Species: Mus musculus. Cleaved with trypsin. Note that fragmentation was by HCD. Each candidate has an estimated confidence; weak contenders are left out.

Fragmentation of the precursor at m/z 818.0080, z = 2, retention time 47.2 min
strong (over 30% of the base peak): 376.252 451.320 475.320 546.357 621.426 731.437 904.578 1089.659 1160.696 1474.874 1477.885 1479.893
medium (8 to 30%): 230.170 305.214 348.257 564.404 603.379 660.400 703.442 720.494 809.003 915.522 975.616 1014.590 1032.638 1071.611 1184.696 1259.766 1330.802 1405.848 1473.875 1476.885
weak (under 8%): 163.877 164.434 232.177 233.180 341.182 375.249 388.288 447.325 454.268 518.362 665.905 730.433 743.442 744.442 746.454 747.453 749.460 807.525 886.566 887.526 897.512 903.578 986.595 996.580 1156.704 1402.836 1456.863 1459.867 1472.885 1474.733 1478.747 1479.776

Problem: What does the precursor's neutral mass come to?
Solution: By the relation M = (m/z − 1.00728) × 2, M is 1634.001 Da.

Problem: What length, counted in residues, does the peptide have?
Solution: Its length is 12 residues.

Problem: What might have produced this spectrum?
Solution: [TMTpro]-AVAGGAPSVGIK[TMTpro]
ID confidence: very strong, 99%
Could also be: none

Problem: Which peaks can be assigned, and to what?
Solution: intact tag (305.214), internal PSVG (341.182), a1+ (348.257), b1+ (376.252), a2+ (447.325), y1+ (451.320), internal PSVGI (454.268), b2+ (475.320), a3+ (518.362), b3+ (546.357), y2+ (564.404), b4+ (603.379), y3+ (621.426), b5+ (660.400), a6+ (703.442), y4+ (720.494), b6+ (731.437), y5+ (807.525), precursor-H2O++ (809.003), y6-H2O+ (886.566), a8+ (887.526), b8-H2O+ (897.512), y6+ (904.578), b8+ (915.522), y7+ (975.616), a9+ (986.595), b9-H2O+ (996.580), b9+ (1014.590), y8+ (1032.638), b10+ (1071.611), y9+ (1089.659), a11+ (1156.704), y10+ (1160.696), b11+ (1184.696), y11+ (1259.766)

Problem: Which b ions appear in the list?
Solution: b1, b2, b3, b4, b5, b6, b8, b9, b10 and b11.